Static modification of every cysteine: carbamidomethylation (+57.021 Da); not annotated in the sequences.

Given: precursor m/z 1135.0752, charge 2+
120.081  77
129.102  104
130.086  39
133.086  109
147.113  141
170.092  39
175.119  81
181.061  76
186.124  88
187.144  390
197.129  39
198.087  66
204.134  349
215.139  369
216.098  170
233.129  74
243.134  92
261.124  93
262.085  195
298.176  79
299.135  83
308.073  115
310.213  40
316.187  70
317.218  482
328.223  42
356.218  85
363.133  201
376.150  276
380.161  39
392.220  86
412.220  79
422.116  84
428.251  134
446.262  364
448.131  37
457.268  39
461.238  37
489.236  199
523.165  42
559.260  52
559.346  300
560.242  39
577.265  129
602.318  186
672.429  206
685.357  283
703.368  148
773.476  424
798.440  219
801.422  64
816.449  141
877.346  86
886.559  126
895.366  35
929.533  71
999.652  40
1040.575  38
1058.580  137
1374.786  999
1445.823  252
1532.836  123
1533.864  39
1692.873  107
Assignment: TLTNM[Oxidation]CSAPYDLLTLLELGK [secure]
PTMs: oxidation on M5; Monoisotopic mass: 2268.1382 Da; Error: -1.0 ppm; Bond coverage: 14 of 19; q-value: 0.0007
Identified fragments:
- y12, 1374.786
- y3, 317.218
- y7, 773.476
- a2, 187.144
- b2, 215.139
- y4, 446.262
- y2, 204.134
- y5, 559.346
- internal PYD, 376.150
- y13, 1445.823
- y6, 672.429
- internal TNM[Oxidation], 363.133
- internal PYDL, 489.236
- internal NM[Oxidation], 262.085
- internal PYDLL, 602.318
- internal TN, 216.098
- internal PYDLLT, 703.368
- y1, 147.113
- y4-H2O, 428.251
- b5, 577.265
- y8, 886.559
- internal M[Oxidation]C, 308.073
- y15, 1692.873
- y1-H2O, 129.102
- internal PY, 261.124
- internal LE, 243.134
- y2-H2O, 186.124
- b8-H2O, 877.346
- internal LLE, 356.218
- internal NM[Oxidation]C, 422.116
- b3-H2O, 298.176
- b4-H2O, 412.220
- internal PY-CO, 233.129
- b3, 316.187
- internal TN-H2O, 198.087
- internal TNM[Oxidation]C, 523.165
- internal LLT, 328.223
- internal LLT-H2O, 310.213
- y9, 999.652
- y1-NH3, 130.086
- b5-NH3, 560.242
- internal TLLE, 457.268
- b2-H2O, 197.129
- b8, 895.366

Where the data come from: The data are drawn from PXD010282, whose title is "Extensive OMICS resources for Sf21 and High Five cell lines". Organisms in this study: Spodoptera frugiperda and Trichoplusia ni. Conditions of this sample: strain: Sf21; material: cells; extract: tryptic peptides, high pH reversed-phase prefractionated; method: MaxQuant Andromeda peak list, HCD FTMS. Digestion enzyme: trypsin. The software merged each recognised isotope cluster into one peak at charge 1.